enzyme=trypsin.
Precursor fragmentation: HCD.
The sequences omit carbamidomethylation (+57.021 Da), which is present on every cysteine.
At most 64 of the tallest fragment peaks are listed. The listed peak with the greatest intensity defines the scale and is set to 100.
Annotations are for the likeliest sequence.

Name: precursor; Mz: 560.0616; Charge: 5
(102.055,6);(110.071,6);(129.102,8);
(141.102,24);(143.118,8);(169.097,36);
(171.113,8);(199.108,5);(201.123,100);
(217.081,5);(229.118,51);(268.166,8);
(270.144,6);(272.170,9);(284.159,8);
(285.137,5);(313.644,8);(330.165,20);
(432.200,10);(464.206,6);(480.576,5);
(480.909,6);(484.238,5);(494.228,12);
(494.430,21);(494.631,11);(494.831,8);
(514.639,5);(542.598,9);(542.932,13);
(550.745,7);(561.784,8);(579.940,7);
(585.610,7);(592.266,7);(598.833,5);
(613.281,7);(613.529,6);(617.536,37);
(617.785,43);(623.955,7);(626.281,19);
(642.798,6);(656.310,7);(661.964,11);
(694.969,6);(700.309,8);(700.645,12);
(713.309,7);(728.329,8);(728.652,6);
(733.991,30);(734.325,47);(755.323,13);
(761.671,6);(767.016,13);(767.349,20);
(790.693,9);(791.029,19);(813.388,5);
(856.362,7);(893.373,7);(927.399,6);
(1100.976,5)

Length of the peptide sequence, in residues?
Residues: 26.

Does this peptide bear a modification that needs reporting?
None.

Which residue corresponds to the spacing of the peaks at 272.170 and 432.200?
The gap amounts to 160.030; the matching residue is cysteine (C) with carbamidomethylation at residue mass 160.031.

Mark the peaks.
102.055: immonium E; 110.071: immonium H; 141.102: int(PA-CO); 143.118: int(AV-CO); 169.097: int(PA); 171.113: int(AV); 199.108: int(TP); 201.123: a2; 217.081: int(TD); 229.118: b2; 268.166: int(PAV); 270.144: int(TPA); 272.170: y2; 285.137: y4²⁺; 313.644: y5²⁺; 330.165: b3; 432.200: y3; 464.206: y8²⁺; 480.576: y13³⁺; 480.909: y13³⁺ 13C; 484.238: int(PAVTD); 494.228: y23⁵⁺; 494.430: y23⁵⁺ 13C; 494.631: y23⁵⁺ 13C2; 494.831: y23⁵⁺ 13C3; 542.598: y15³⁺; 542.932: y15³⁺ 13C; 585.610: y16³⁺; 592.266: y11²⁺; 626.281: y5; 656.310: y12²⁺; 661.964: y18³⁺; 700.309: y19³⁺; 700.645: y19³⁺ 13C; 733.991: y20³⁺; 734.325: b14-H2O²⁺; 755.323: y6; 767.016: y21³⁺; 767.349: y21³⁺ 13C; 790.693: y22³⁺; 791.029: y22³⁺ 13C; 813.388: b8; 856.362: y7; 927.399: y8

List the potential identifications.
DLTPAVTDNDEADKKAGQATEGHCPR (99%)